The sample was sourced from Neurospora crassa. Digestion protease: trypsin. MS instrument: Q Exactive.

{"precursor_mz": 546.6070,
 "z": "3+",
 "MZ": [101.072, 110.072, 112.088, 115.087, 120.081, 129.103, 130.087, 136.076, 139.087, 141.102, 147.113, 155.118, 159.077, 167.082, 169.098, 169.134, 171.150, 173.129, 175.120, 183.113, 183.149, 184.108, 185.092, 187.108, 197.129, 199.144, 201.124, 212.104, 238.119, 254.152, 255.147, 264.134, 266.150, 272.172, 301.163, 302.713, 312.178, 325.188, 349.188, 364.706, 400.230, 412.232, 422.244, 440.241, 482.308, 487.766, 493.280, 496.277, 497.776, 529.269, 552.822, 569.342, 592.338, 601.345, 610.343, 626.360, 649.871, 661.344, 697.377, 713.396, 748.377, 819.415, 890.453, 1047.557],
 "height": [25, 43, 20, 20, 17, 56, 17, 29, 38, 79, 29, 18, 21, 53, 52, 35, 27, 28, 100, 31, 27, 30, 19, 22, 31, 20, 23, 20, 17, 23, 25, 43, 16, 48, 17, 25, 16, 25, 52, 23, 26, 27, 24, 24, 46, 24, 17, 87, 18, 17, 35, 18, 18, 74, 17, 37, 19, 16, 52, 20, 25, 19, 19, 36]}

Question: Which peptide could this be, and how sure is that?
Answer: APPVQPAS(ph)PSGSPLPR
Posterior probability: 0.98

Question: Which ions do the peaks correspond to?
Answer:
ion	m/z
y1	175.120
y2	272.172
y4	482.308
y5	569.342
y6	626.360
y7	713.396
b2	169.098
b3	266.150
b5	493.280
y2-NH3	255.147
y9-H3PO4++	440.241
y11-H3PO4	1047.557
a2	141.102
internal PVQ	325.188
internal PPVQ	422.244
imm. Q	101.072
imm. R-NH3	112.088

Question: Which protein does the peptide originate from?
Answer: Meiotically up-regulated 72 protein (NCU09079, V5IPY0), residues 337 to 352.

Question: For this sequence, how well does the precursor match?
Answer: The error is +1.1 ppm relative to the theoretical m/z of 546.6064.

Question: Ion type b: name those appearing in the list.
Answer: b2, b3 and b5.